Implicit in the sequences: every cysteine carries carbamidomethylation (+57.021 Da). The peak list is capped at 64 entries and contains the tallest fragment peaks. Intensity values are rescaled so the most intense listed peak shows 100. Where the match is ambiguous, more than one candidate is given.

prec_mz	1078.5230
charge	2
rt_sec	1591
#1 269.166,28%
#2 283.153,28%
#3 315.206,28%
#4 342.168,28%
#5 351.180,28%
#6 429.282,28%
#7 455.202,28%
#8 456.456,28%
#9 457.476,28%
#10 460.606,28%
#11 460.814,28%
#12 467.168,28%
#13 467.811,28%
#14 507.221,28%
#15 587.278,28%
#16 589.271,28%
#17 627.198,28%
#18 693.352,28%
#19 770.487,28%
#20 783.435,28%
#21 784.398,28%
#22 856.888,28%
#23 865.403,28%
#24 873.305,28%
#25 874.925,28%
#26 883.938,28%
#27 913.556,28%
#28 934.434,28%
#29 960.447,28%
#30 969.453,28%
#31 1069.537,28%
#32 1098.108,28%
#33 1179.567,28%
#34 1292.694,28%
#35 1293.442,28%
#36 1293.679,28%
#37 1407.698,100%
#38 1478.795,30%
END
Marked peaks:
315.206  y3
1069.537  precursor-18^2
1179.567  y11
1292.694  y12
1407.698  y13
Top hit: GSELAAGYDLYSSEDAVIPAK
Probability correct: 60%
Next best: another sequence or form (prob. 40%)

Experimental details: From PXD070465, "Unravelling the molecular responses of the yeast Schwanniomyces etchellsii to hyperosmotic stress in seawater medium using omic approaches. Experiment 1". Sample conditions: organism: Schwanniomyces etchellsii; strain: CECT 11406; material: yeast cells. Digestion: trypsin. The instrument used was TripleTOF 6600+.